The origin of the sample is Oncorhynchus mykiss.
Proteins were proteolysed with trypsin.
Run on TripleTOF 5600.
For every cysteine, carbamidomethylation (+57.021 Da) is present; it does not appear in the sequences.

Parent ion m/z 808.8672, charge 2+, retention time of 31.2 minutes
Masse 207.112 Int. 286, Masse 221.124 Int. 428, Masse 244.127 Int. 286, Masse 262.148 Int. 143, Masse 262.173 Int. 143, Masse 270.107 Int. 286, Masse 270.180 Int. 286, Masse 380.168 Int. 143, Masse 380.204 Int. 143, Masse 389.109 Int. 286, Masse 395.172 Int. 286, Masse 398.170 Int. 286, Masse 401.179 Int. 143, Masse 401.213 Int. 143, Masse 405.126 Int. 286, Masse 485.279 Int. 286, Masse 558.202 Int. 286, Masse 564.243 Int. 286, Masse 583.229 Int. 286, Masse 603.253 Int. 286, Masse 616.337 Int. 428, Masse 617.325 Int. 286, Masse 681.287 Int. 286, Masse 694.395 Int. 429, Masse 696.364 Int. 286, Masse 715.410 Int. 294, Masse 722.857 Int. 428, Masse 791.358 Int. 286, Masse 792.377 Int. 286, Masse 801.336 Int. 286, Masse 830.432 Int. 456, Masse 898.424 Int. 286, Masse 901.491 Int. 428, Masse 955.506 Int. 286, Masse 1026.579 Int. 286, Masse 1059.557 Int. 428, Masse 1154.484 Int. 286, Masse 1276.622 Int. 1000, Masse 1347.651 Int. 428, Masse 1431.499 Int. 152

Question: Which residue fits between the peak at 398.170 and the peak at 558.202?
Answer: A residue mass of 160.031, that of cysteine (C) with carbamidomethylation, matches the observed gap of 160.032.

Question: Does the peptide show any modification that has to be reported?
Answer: No, none to report.

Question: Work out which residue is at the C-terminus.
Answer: Lysine (K)

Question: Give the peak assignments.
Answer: y5 (616.34) | y6 (715.41) | y7 (830.43) | y8 (901.49) | y10 (1059.56) | y12 (1276.62) | y13 (1347.65) | y14(2+) (722.86) | b3 (270.11) | b5 (398.17) | b6 (558.20) | y4-17 (485.28)

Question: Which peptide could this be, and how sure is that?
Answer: DGPAGCGTADVNQNLK (99%)

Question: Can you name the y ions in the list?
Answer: y5, y6, y7, y8, y10, y12, y13 and y14.

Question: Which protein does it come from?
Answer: UDP-N-acetylhexosamine pyrophosphorylase (GSONMT00058294001, A0A060X467), residues 455 to 470; the same sequence is also encoded elsewhere (other genes: 1).